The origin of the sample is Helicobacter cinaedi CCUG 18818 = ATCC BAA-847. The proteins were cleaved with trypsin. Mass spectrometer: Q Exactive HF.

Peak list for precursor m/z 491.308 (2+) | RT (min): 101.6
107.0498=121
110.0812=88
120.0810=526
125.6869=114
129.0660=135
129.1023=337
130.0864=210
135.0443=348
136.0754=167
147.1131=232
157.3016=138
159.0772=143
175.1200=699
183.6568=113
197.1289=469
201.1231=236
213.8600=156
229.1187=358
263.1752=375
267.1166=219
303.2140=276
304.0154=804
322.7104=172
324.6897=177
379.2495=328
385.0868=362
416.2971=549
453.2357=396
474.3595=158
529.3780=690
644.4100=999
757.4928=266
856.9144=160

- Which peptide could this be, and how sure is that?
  {"(pyro)-QILDIIKR": "99%"}

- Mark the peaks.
    644.4100 y5
  175.1200 y1
  529.3780 y4
  416.2971 y3
  197.1289 a2
  453.2357 b4
  229.1187 int. LD
  379.2495 y6²⁺
  303.2140 y2
  757.4928 y6
  201.1231 int. LD-CO
  322.7104 y5²⁺

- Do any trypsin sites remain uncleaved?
  1 skipped, after K7.

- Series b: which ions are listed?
  b4.

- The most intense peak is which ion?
  m/z 644.4100 = y5; the last 5 residues (DIIKR), charge 1+.